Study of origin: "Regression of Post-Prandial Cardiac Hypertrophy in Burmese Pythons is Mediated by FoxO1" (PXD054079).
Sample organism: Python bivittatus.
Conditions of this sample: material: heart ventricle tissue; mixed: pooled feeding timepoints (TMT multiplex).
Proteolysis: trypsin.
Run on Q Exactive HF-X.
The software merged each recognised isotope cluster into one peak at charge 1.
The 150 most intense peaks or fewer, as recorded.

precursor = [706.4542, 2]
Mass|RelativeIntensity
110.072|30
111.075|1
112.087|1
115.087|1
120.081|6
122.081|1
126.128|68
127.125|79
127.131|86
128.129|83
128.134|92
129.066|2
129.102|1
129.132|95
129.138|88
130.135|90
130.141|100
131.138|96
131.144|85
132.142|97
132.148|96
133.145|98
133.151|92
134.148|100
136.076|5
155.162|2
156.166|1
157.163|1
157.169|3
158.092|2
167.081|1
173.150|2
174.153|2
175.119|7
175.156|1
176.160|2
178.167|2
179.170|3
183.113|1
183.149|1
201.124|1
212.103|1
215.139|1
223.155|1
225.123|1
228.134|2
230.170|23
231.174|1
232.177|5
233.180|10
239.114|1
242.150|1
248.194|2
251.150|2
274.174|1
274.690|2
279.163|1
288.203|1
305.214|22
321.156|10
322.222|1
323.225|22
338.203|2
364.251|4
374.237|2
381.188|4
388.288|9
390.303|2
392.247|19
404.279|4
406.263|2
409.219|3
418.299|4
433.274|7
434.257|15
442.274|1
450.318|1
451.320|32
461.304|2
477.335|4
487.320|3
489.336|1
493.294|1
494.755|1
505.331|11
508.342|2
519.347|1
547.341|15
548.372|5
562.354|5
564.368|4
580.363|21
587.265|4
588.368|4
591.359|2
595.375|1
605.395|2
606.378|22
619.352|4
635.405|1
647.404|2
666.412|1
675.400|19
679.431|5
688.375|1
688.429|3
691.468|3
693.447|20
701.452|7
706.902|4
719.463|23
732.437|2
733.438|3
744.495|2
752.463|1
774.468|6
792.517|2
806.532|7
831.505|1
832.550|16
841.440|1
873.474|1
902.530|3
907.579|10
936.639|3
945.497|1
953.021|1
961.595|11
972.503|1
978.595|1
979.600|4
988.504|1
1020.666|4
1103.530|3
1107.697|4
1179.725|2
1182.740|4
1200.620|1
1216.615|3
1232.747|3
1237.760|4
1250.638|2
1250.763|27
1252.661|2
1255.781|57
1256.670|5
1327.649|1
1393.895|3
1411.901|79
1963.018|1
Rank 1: [TMTpro]-SITIIEK[TMTpro] - 99%
Molecular formula: C52[13C]14H116N10[15N]4O18
Explained intensity: 79%
Cleavages seen: 6 of 6
Organism: Python bivittatus
Neutral mass: 1410.894 Da
Order not shown by the fragments: none
Marked peaks:
mz,ion
451.320,y1
580.363,y2
693.447,y3
806.532,y4
907.579,y5
1020.666,y6
392.247,b1
505.331,b2
606.378,b3
719.463,b4
832.550,b5
961.595,b6
562.354,y2-H2O
487.320,b2-H2O
588.368,b3-H2O
701.452,b4-H2O
364.251,a1
477.335,a2
691.468,a4
1411.901,p
305.214,whole tag
126.128,reporter
127.125,reporter
127.131,reporter
128.129,reporter
128.134,reporter
129.132,reporter
129.138,reporter
130.135,reporter
130.141,reporter
131.138,reporter
131.144,reporter
132.142,reporter
132.148,reporter
133.145,reporter
133.151,reporter
134.148,reporter